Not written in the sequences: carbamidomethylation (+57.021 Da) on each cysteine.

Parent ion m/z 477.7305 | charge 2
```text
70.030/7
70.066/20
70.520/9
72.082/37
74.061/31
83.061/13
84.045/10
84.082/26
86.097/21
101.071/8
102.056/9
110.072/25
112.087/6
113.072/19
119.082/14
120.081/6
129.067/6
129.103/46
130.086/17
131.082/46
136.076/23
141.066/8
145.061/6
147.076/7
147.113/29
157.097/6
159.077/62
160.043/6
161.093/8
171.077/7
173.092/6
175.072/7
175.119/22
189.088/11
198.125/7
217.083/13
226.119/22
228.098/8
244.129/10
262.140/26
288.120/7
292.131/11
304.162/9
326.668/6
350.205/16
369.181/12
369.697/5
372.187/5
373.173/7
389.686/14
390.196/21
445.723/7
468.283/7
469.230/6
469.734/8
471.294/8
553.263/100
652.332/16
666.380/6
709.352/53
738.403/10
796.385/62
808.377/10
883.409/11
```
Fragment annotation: 147.113 = y1; 262.140 = y2; 390.196 = y3; 553.263 = y4; 652.332 = y5; 326.668 = y5++; 709.352 = y6; 796.385 = y7; 883.409 = y8; 159.077 = b2; 129.103 = y1-H2O; 130.086 = y1-NH3; 244.129 = y2-H2O; 372.187 = y3-H2O; 373.173 = y3-NH3; 389.686 = y7-H2O++; 141.066 = b2-H2O; 228.098 = b3-H2O; 131.082 = a2; 145.061 = int SG; 147.076 = int SS-CO; 157.097 = int GV; 175.072 = int SS; 292.131 = int YQ; 72.082 = Imm-V; 84.045 = Imm-Q-NH3; 84.082 = Imm-K-NH3; 101.071 = Imm-Q; 136.076 = Imm-Y
Interpretation: ASSGVYQDK, almost certain
Precursor error: +1.1 ppm
Matched intensity: 63%
Backbone bonds with an ion: 8 of 8
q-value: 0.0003

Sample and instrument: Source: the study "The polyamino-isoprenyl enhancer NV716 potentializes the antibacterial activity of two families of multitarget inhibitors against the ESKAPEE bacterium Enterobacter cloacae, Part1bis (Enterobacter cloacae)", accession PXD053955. Source organism: Enterobacter cloacae. Sample details: strain: ATCC 23355; material: cell lysate; extract: streptavidin enrichment of click-labelled proteins. The peptides result from digestion with trypsin. Tandem mass spectra were obtained on Q Exactive Plus. The peak lists were processed by MaxQuant, which moves fragments of known charge to their 1+ m/z.